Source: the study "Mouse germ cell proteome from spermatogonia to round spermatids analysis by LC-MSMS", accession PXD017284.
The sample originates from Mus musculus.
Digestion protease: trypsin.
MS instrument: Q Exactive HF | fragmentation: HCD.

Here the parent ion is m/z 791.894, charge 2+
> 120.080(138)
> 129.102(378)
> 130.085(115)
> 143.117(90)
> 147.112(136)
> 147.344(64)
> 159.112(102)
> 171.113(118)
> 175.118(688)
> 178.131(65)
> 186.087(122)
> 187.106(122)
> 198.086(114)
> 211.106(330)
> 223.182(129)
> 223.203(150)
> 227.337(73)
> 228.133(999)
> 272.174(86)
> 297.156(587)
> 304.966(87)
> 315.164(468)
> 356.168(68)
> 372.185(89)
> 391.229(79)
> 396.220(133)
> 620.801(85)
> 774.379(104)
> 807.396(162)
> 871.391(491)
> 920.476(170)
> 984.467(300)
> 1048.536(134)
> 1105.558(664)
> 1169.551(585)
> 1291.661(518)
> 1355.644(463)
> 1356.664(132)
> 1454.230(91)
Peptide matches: {"VQSVGQIESYM(ox)AVR": "fairly high"}
Molecular formula: C67H111N19O23S
Theoretical neutral mass: 1581.7821 Da
Matched intensity: 78%
Backbone bonds with an ion: 6 of 13
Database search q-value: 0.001
Peak labels: internal AV-CO at 143.12; internal SV-CO at 159.11; internal AV at 171.11; y1 at 175.12; internal GQ at 186.09; internal SV at 187.11; b2-NH3 at 211.11; b2 at 228.13; b3-H2O at 297.16; b3 at 315.16; internal QSVG at 372.19; b4-H2O at 396.22; y7-CH4SO at 807.40; y7 at 871.39; y8-CH4SO at 920.48; y8 at 984.47; y9-CH4SO at 1048.54; y10-CH4SO at 1105.56; y10 at 1169.55; y12-CH4SO at 1291.66; y12 at 1355.64